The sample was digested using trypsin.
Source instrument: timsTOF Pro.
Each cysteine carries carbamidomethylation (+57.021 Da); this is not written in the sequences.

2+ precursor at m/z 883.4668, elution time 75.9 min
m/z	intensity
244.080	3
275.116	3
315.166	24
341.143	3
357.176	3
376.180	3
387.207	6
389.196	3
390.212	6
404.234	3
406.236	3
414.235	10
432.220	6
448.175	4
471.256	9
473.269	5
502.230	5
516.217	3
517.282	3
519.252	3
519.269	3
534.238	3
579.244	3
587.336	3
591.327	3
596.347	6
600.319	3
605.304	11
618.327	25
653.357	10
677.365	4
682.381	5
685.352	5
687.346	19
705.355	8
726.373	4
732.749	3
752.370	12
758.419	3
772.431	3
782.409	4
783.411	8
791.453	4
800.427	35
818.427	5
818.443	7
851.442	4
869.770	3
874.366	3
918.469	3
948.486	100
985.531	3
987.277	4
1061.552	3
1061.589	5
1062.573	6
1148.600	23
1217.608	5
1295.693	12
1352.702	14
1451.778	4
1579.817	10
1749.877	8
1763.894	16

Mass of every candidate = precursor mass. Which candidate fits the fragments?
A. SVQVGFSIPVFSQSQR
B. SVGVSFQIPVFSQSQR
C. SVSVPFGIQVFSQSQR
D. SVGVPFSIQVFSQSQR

Selected: A, SVQVGFSIPVFSQSQR. How many b and y ions does each candidate match? 18 for A, 9 for B, 5 for C and 5 for D.

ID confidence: 99%
Fragment annotation: 315.17 -> b3 | 390.21 -> y3 | 414.24 -> b4 | 471.26 -> b5 | 600.32 -> b6-H2O | 605.30 -> y5 | 618.33 -> b6 | 677.37 -> a7 | 687.35 -> b7-H2O | 705.36 -> b7 | 726.37 -> y13++ | 752.37 -> y6 | 800.43 -> b8-H2O | 818.44 -> b8 | 851.44 -> y7 | 948.49 -> y8 | 1061.59 -> y9 | 1148.60 -> y10 | 1295.69 -> y11 | 1352.70 -> y12 | 1451.78 -> y13 | 1579.82 -> y14